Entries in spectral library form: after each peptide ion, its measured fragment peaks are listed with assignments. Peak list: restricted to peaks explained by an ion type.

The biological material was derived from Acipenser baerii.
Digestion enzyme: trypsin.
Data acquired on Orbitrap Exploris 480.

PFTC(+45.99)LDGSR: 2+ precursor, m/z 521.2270
1) 158.092[6] y1-NH3+
2) 175.119[17] y1+
3) 217.134[69] a2+
4) 245.129[24] b2+
5) 319.174[33] y3+
6) 434.196[7] y4+
7) 547.283[9] y5+
8) 696.281[27] y6+
9) 797.327[100] y7+
10) 944.400[57] y8+
ID confidence: confident, 99%

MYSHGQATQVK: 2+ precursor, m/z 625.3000
1) 104.052[27] imm(M)
2) 110.071[51] imm(H)
3) 130.084[25] y1-NH3+
4) 136.076[17] imm(Y)
5) 147.112[46] y1+
6) 197.103[13] int. SH-CO
7) 225.098[24] int. SH
8) 246.181[26] y2+
9) 267.116[70] a2+
10) 295.111[15] b2+
11) 357.211[9] y3-NH3+
12) 475.287[11] y4+
13) 491.207[13] a4+
14) 519.201[9] b4+
15) 546.323[16] y5+
16) 576.222[8] b5+
17) 674.389[11] y6+
18) 704.282[19] b6+
19) 714.386[7] y7-NH3+
20) 731.406[100] y7+
21) 775.322[25] b7+
22) 858.357[40] b8-H2O+
23) 868.464[95] y8+
24) 876.368[16] b8+
25) 937.487[8] y9-H2O+
26) 955.498[94] y9+
27) 986.411[16] b9-H2O+
28) 1004.425[30] b9+
29) 1103.491[7] b10+
30) 1118.559[34] y10+
ID confidence: confident, 99%

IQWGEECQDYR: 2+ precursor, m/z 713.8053
1) 101.070[9] imm(Q)
2) 136.076[6] imm(Y)
3) 159.090[15] imm(W)
4) 225.126[11] b2-NH3+
5) 242.150[29] b2+
6) 338.182[35] y2+
7) 684.279[11] y5+
8) 813.320[16] y6+
9) 942.361[10] y7+
10) 999.383[50] y8+
11) 1168.442[8] y9-NH3+
12) 1185.463[100] y9+
13) 1295.513[11] y10-H2O+
14) 1296.494[10] y10-NH3+
ID confidence: confident, 99%